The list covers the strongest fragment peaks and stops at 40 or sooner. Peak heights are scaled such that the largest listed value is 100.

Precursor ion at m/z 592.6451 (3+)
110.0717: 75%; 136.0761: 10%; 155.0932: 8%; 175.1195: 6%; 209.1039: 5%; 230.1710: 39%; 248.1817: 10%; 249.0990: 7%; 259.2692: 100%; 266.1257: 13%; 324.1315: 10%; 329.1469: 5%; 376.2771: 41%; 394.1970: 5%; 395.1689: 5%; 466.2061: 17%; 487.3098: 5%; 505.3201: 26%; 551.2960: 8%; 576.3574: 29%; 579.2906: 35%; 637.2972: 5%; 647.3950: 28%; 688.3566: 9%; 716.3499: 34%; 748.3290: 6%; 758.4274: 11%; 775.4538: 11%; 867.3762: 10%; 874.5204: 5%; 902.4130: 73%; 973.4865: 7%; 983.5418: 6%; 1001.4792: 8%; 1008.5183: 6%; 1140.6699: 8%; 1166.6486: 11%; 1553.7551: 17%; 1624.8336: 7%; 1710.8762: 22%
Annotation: y1 +K[TMT6plex] at 376.2771, y2 +E at 505.3201, y3 +A at 576.3574, y4 +A at 647.3950, y5 +Q at 775.4538, y6 +V at 874.5204, b2 +HQ at 266.1257, b3 +E at 395.1689, b4 +A at 466.2061, b5 +I at 579.2906, b6 +H at 716.3499, b7^2+ +A at 394.1970, b8 +D at 902.4130, b9 +V at 1001.4792, y2-H2O at 487.3098, y5-NH3 at 758.4274, b2-NH3 at 249.0990, a5 at 551.2960, a6 at 688.3566, a9 at 973.4865, internal HA at 209.1039, internal HAD at 324.1315, internal QEA at 329.1469, H immonium at 110.0717, tag ion at 230.1710
Hits: {"HQEAIHADVQAAEK[TMT6plex]": "99%"}
Elemental formula: C73[13C]4H123N22[15N]O25; Calculated monoisotopic mass: 1774.9165 Da; Bond coverage: 12 of 13; Source protein: Bifunctional cytochrome P450/NADPH--P450 reductase 1 (cypD, O08394); Residues: 455-468; Species: Bacillus subtilis; Precursor neutral mass: 1774.913 Da

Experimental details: Source species: Bacillus subtilis PY79. Proteolytic enzyme: trypsin. The spectra were recorded on Orbitrap Fusion.